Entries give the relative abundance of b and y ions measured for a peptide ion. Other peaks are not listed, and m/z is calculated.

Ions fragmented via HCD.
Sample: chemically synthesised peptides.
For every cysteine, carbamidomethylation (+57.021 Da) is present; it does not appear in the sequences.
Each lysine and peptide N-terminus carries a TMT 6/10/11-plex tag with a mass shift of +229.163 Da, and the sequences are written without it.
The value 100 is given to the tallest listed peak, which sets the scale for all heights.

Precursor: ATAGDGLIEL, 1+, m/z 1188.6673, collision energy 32
301.207 <20> = b1
402.255 <18> = b2
473.292 <24> = b3
530.314 <11> = b4
645.341 <93> = b5
702.362 <51> = b6
815.446 <100> = b7
928.530 <58> = b8
1057.573 <51> = b9

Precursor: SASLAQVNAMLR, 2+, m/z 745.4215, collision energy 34
175.119 <100> = y1
288.203 <9> = y2
317.202 <58> = b1
388.239 <44> = b2
419.243 <8> = y3
475.271 <54> = b3
490.281 <10> = y4
588.355 <52> = b4
604.324 <16> = y5
659.393 <55> = b5
703.392 <17> = y6
787.451 <67> = b6
831.451 <22> = y7
886.520 <26> = b7
902.488 <42> = y8
1000.562 <18> = b8
1015.572 <17> = y9
1071.600 <17> = b9
1102.604 <30> = y10
1173.641 <27> = y11
1202.640 <14> = b10
1315.724 <13> = b11

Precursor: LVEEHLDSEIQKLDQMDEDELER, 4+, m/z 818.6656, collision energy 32
175.119 <12> = y1
343.254 <6> = b1
417.246 <3> = y3
419.237 <100> = b5(2+)
442.323 <3> = b2
475.779 <19> = b6(2+)
533.293 <61> = b7(2+)
546.288 <15> = y4
571.365 <24> = b3
576.809 <14> = b8(2+)
627.356 <32> = b12(3+)
641.330 <35> = b9(2+)
661.315 <6> = y5
665.051 <8> = b13(3+)
697.872 <10> = b10(2+)
700.408 <62> = b4
703.393 <25> = b14(3+)
746.079 <13> = b15(3+)
761.901 <7> = b11(2+)
789.759 <3> = b16(3+)
828.102 <5> = b17(3+)
837.467 <21> = b5
858.085 <8> = y19(3+)
875.430 <16> = y12(2+)
901.099 <6> = y20(3+)
905.385 <10> = y7
909.458 <9> = b19(3+)
939.459 <28> = y13(2+)
950.551 <2> = b6
952.472 <4> = b20(3+)
996.001 <31> = y14(2+)
1036.425 <10> = y8
1054.586 <4> = b14(2+)
1060.523 <15> = y15(2+)
1065.578 <2> = b7
1104.039 <46> = y16(2+)
1118.615 <4> = b15(2+)
1161.552 <87> = y17(2+)
1164.484 <18> = y9
1218.094 <39> = y18(2+)
1279.511 <10> = y10
1392.595 <6> = y11

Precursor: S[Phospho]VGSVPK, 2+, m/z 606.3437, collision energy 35
376.276 <15> = y1
397.169 <18> = b1
473.328 <100> = y2
553.258 <7> = b3
572.397 <9> = y3
659.429 <8> = y4
716.450 <20> = y5
739.359 <4> = b5
815.519 <14> = y6